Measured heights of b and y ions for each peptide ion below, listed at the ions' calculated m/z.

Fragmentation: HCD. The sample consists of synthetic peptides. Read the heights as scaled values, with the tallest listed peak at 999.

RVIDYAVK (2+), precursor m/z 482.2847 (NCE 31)
147.113 454 y1
246.181 208 y2
256.177 4 b2
317.218 37 y3
324.179 13 b5 2+
359.698 23 b6 2+
369.261 15 b3
480.282 198 y4
484.288 602 b4
595.309 8 y5
647.351 413 b5
708.393 17 y6
718.388 999 b6
807.461 17 y7
817.457 389 b7

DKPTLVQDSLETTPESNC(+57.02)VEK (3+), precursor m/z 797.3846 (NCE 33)
147.113 109 y1
244.129 82 b2
276.155 40 y2
481.716 388 y8 2+
532.240 55 y9 2+
535.254 54 y4
555.314 88 b5
736.329 208 y6
865.372 144 y7
962.425 999 y8
984.500 139 b9
1063.472 84 y9
1097.584 51 b10
1164.520 150 y10
1226.626 73 b11

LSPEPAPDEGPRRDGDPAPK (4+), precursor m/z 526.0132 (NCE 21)
147.113 6 y1
201.123 256 b2
244.166 20 y2
389.207 17 y11 3+
412.255 154 y4
427.219 33 b4
428.220 6 y8 2+
432.221 111 y12 3+
525.590 224 b15 3+
526.594 237 y15 3+
558.945 744 y16 3+
583.307 7 y11 2+
596.283 13 b17 3+
601.959 42 y17 3+
634.310 999 y18 3+
647.829 20 y12 2+
663.320 112 y19 3+
753.868 8 y14 2+
837.913 109 y16 2+
902.435 7 y17 2+